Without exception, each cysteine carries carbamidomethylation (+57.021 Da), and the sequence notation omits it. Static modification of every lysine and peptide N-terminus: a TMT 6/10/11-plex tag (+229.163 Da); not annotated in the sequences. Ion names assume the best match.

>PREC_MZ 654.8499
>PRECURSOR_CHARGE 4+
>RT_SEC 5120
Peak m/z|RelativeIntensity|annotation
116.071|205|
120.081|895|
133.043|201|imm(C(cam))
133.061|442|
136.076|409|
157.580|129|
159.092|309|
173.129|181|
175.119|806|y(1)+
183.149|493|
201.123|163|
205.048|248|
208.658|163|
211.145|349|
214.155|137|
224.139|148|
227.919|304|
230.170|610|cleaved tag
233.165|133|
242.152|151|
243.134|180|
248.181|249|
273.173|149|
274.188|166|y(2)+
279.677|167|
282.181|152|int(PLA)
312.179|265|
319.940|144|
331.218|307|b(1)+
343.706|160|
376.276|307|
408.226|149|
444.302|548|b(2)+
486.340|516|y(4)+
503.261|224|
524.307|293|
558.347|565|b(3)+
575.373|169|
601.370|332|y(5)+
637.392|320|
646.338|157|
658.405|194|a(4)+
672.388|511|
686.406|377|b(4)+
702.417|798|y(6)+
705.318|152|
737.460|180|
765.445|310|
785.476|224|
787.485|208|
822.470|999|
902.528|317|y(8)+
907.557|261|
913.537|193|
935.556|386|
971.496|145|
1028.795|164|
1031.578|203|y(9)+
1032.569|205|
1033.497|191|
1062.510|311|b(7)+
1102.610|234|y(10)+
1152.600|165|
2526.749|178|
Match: TINQESCIEPLAESITDVLVR (very high, 99%)
Elemental formula: C109[13C]4H191N28[15N]O39S
Calculated monoisotopic mass: 2615.3679 Da
Share of listed intensity explained: 35%
Source protein: Induced myeloid leukemia cell differentiation protein Mcl-1 (MCL1, Q07820)
Residues: 280-300
Taxon: Homo sapiens
Order not fixed by the main ion series: E5-C7, I8-L11, S14-I15, V18-L19

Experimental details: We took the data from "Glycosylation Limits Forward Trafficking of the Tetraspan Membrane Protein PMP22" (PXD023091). The biological material was derived from Homo sapiens. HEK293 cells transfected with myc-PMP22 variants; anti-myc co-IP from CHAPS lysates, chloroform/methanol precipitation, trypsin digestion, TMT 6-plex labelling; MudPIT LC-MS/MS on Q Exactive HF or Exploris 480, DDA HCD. Experimental condition: strain: HEK293; material: cell lysate; treatment: anti-myc co-immunoprecipitation (PMP22 bait); extract: anti-myc immunoprecipitate; method: TMT 6-plex, MudPIT LC-MS/MS. Proteolytic enzyme: trypsin. Fragmentation was done with HCD.